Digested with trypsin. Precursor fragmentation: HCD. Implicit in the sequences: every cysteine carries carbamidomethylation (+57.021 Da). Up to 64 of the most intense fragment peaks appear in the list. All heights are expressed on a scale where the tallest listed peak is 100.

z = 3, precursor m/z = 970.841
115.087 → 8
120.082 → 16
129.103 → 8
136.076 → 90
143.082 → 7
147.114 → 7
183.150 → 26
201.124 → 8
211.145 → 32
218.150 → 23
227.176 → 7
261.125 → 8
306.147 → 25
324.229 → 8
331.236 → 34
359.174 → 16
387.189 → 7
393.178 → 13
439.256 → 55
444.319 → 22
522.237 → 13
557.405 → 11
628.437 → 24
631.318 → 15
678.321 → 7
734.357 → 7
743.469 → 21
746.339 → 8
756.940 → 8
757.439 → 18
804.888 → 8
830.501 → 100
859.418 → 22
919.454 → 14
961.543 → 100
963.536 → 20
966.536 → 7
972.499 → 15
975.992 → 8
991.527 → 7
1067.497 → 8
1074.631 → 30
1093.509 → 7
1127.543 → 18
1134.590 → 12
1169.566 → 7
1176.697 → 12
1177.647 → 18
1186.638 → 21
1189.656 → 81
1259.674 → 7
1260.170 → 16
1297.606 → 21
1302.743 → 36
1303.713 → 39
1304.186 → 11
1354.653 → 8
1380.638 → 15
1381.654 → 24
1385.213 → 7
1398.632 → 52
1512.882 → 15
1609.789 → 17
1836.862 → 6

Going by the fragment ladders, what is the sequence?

The precursor at m/z 970.841, charge 3+, has a neutral mass of 2909.501 Da.

y series from the C-terminal end, starting value H2O + H+ (19.018):
y1 147.114: +128.096 = K
y2 218.150: +71.036 = A
y3 331.236: +113.086 = L/I
y4 444.319: +113.083 = L/I
y5 557.405: +113.086 = L/I
y6 628.437: +71.032 = A
y7 743.469: +115.032 = D
y8 830.501: +87.032 = S
y9 961.543: +131.042 = M
y10 1074.631: +113.088 = L/I
y11 1189.656: +115.025 = D
y12 1302.743: +113.087 = L/I
y14 1512.882: +210.139 = maybe L/I + P; order not shown
MH+ - last y ion: 1397.63 = a gap, left open

The b series goes from the N-terminus, and its starting value is a proton (1.007):
b2 143.082: +142.075 = tentatively A + A
b3 306.147: +163.065 = Y
b4 393.178: +87.031 = S
b? 1067.497: +674.319 = a gap, left open
b? 1297.606: +230.109 = maybe E + T, or M + V; order not shown

b 1297.606 plus y 1512.882 differs from the neutral mass plus two protons by 101.03 = T

Together the steps give <142.075>YS<674.319><230.109>T<210.139>LDLMSDALLLAK, with each open stretch written as its mass. L = Leu or Ile.

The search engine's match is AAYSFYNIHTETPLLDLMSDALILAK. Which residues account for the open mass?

142.075: AA, 142.074 by calculation
674.319: FYNIH, 674.318 by calculation
230.109: TE, 230.090 by calculation
210.139: PL, 210.137 by calculation
Peptide mass: 2909.488 Da (calculated).

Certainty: 99%
Assignments: y1 147.114, y2 218.150, y3 331.236, y4 444.319, y5 557.405, y6 628.437, y7 743.469, y8 830.501, y9 961.543, y10 1074.631, y11 1189.656, y12 1302.743, y14 1512.882, y14^2 756.940, y22^2 1259.674, b2 143.082, b3 306.147, b4 393.178, b9 1067.497, b11 1297.606, b12 1398.632, b14^2 804.888, y1-H2O 129.103, y2-NH3 201.124, b5-H2O 522.237, b12-H2O 1380.638, a2 115.087, internal-PL-CO 183.150, internal-PL 211.145, internal-LL 227.176, internal-PLL 324.229, internal-SDAL 387.189, internal-PLLD 439.256, imm F 120.082, imm Y 136.076, y22^2 13C 1260.170